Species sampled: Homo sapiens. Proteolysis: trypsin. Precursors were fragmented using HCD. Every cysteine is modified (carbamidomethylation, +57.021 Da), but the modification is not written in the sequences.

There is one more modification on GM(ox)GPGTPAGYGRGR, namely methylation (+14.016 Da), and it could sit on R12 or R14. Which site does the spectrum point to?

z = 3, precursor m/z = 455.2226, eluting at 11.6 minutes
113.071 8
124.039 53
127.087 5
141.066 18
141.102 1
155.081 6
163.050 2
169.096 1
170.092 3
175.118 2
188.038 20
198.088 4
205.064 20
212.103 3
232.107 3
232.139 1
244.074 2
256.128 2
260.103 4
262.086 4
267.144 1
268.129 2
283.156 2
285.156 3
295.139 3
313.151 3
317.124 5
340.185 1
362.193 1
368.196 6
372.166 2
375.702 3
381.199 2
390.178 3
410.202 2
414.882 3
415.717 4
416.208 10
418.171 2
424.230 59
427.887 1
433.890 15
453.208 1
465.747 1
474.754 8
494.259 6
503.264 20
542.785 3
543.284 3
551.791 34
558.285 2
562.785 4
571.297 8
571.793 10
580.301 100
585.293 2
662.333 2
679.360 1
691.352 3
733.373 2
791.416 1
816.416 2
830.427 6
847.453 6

Putting the modification on R12 matches y1 at 175.118 and y2 at 232.139; putting it on R14 does not. Localized to R12: GM(ox)GPGTPAGYGR(me)GR.

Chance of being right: 0.99
Ions assigned:
internal-GP-CO: 127.087
b2-CH4SO: 141.066
internal-PA-CO: 141.102
internal-GP: 155.081
internal-PA: 169.096
y1: 175.118
b3-CH4SO: 198.088
b2: 205.064
internal-GPG: 212.103
y2: 232.139
b3-H2O: 244.074
internal-PGT: 256.128
b3: 262.086
b4-CH4SO: 295.139
internal-GPGT: 313.151
y6++: 340.185
y11+++: 368.196
y7++: 375.702
y8-NH3++: 415.717
y8++: 424.230
precursor-CH4SO+++: 433.890
b6-CH4SO: 453.208
y9-H2O++: 465.747
y9++: 474.754
y10-H2O++: 494.259
y10++: 503.264
y11-H2O++: 542.785
y11-H2O++ isotope: 543.284
y11++: 551.791
y12-H2O++: 571.297
y12-NH3++: 571.793
y12++: 580.301
y6-NH3: 662.333
y6: 679.360
y7-NH3: 733.373
y8-NH3: 830.427
y8: 847.453